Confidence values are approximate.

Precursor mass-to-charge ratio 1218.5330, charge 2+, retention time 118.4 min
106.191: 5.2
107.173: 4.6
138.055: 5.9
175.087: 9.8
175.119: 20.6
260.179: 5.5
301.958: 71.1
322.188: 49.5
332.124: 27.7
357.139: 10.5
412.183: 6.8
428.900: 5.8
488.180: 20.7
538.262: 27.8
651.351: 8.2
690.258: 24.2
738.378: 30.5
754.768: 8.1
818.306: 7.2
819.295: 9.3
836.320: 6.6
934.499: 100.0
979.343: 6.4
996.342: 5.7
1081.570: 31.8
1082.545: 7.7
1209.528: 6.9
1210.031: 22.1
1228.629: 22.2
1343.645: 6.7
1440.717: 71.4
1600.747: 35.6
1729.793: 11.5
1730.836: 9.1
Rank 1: QSTGM[+15.9949]WEC[+57.0215]PDFFPVSLTDFR [98%]
Molecular formula: C109H154N26O34S2 | Calculated mass: 2435.0562 Da | Mass error: -2.0 ppm | Explained intensity: 71% | Cleavages seen: 11 of 19 | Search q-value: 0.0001 | Neutral mass: 2435.051 Da
Identified fragments: 934.499 (y8), 1440.717 (y12), 322.188 (y2), 1600.747 (y13), 1081.570 (y9), 738.378 (y6), 538.262 (y4), 690.258 (b6-NH3), 1228.629 (y10), 1210.031 (prec-NH3++), 175.119 (y1), 1729.793 (y14), 357.139 (b4-NH3), 819.295 (b7-NH3), 651.351 (y5), 818.306 (b7-H2O), 1209.528 (prec-H2O++), 836.320 (b7)

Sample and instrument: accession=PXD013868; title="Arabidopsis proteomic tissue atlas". The sample under study is from Arabidopsis thaliana. Conditions of this sample: strain: Columbia-0; genotype: wild type. Proteins were digested with trypsin. The measurements used Q Exactive HF as the mass spectrometer and HCD for fragmentation.